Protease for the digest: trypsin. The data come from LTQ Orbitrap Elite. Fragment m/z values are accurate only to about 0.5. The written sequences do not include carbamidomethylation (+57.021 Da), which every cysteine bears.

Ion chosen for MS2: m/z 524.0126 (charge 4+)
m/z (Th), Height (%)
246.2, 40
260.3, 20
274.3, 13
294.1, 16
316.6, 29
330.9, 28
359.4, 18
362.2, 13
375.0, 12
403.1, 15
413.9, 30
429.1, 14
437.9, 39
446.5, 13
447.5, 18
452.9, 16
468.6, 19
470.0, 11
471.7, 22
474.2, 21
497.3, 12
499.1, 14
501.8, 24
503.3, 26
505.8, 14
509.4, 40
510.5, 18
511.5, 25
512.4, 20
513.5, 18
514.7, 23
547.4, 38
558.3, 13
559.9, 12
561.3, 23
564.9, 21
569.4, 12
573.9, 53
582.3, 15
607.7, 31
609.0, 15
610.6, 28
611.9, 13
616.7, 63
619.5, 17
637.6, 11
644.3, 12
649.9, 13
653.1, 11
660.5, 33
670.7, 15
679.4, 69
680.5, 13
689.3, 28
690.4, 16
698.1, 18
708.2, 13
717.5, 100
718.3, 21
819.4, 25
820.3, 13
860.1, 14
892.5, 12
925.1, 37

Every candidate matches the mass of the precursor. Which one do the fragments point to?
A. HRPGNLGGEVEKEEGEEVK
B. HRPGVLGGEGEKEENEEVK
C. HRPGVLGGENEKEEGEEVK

It is C, HRPGVLGGENEKEEGEEVK. Matched b and y ion counts: 18 for A, 15 for B and 23 for C.

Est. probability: 0.99
Peak annotations:
  246.2 y2
  561.3 y5
  690.4 y6
  819.4 y7
  294.1 b2
  547.4 b5
  274.3 b5^2
  330.9 b6^2
  359.4 b7^2
  509.4 b10^2
  573.9 b11^2
  860.1 b16^2
  616.7 b17^3
  660.5 y11^2 or b6
  717.5 b7 or y13^2
  820.3 y7+i